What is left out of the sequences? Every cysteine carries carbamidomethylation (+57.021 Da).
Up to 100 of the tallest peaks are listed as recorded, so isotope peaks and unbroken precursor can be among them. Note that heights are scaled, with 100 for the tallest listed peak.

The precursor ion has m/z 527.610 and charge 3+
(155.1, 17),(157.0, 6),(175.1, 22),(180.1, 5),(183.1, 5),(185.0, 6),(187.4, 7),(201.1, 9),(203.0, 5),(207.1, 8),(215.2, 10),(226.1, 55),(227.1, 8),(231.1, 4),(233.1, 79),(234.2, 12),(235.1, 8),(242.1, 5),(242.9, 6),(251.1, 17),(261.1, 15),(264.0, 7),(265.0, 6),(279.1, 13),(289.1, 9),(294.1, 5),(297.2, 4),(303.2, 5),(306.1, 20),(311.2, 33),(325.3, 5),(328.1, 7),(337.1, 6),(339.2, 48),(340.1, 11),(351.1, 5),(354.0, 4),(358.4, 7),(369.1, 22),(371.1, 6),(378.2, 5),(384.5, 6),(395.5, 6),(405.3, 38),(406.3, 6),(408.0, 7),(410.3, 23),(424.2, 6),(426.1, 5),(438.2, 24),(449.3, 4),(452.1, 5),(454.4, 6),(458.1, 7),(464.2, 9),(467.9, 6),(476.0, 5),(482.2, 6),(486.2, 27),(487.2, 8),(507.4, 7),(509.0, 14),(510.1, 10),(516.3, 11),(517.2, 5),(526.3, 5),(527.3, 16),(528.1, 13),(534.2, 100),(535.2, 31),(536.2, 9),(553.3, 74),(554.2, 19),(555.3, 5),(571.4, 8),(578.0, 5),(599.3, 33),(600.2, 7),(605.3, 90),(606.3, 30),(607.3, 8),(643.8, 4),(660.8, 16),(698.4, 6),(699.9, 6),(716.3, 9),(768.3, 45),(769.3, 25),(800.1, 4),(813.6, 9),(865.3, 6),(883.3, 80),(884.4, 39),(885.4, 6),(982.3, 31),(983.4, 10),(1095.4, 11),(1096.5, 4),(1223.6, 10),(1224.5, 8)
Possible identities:
* FLPGALVDYAEVMR (almost certain)
Monoisotopic mass: 1579.8069 Da | Backbone bonds with an ion: 11 of 13 | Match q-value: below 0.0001 | From protein: DNA-directed RNA polymerase subunit beta' (rpoC, D6GQ34) | Location: 1061-1074 | Protein's organism: Filifactor alocis | Measured neutral mass: 1579.808 Da | Residues whose order the peaks leave open: F1-L2, G4-A5
Matched peaks: 175.1 [y1], 306.1 [y2], 405.3 [y3], 203.0 [y3^2], 534.2 [y4], 605.3 [y5], 768.3 [y6], 883.3 [y7], 982.3 [y8], 1095.4 [y9], 1223.6 [y11], 660.8 [y12^2], 261.1 [b2], 486.2 [b5], 599.3 [b6], 698.4 [b7], 157.0 [y1-H2O], 289.1 [y2-NH3], 865.3 [y7-H2O], 233.1 [a2], 406.3 [y3 iso1], 487.2 [b5 iso1], 535.2 [y4 iso1], 600.2 [b6 iso1], 606.3 [y5 iso1], 769.3 [y6 iso1], 884.4 [y7 iso1], 983.4 [y8 iso1], 1096.5 [y9 iso1], 1224.5 [y11 iso1]

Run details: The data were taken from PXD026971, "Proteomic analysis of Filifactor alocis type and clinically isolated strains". The material is from Filifactor alocis. Experimental condition: material: cells; medium: fastidious anaerobe agar; time: 3 days; extract: tryptic digest (PreOmics iST). Digestion protease: trypsin. Instrument used: Orbitrap Fusion. Fragmentation used: HCD. Low-resolution MS/MS; allow 0.5 m/z on fragment masses.